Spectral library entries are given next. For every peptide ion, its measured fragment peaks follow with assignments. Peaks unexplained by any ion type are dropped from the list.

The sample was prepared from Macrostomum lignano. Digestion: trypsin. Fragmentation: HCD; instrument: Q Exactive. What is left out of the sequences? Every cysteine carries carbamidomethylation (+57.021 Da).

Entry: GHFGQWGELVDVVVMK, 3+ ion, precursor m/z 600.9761
(101.072,4) = immonium Q
(102.056,29) = immonium E
(104.053,7) = immonium M
(110.072,28) = immonium H
(120.081,24) = immonium F
(129.103,17) = y1-H2O
(130.086,8) = y1-NH3
(147.113,41) = y1
(159.076,6) = int GE-CO
(159.092,92) = immonium W
(167.093,15) = a2
(185.165,31) = int LV-CO
(187.071,41) = int GE
(187.108,19) = int VD-CO
(195.088,57) = b2
(199.144,9) = int VV
(213.160,19) = int LV
(215.103,43) = int VD
(244.109,5) = int WG
(278.154,60) = y2
(298.212,6) = int VVV
(314.171,100) = int VDV
(328.187,7) = int LVD
(333.155,8) = int FGQ
(342.156,37) = b3
(373.152,5) = int WGE
(377.223,57) = y3
(399.177,7) = b4
(413.240,77) = int VDVV
(427.255,17) = int LVDV
(429.188,5) = int GQWG
(476.291,26) = y4
(527.236,41) = b5
(575.360,39) = y5
(690.386,80) = y6
(713.312,20) = b6
(770.337,28) = b7
(789.457,55) = y7
(871.385,17) = a8
(899.381,53) = b8
(902.537,19) = y8
(1012.465,16) = b9
Estimated confidence: 0.99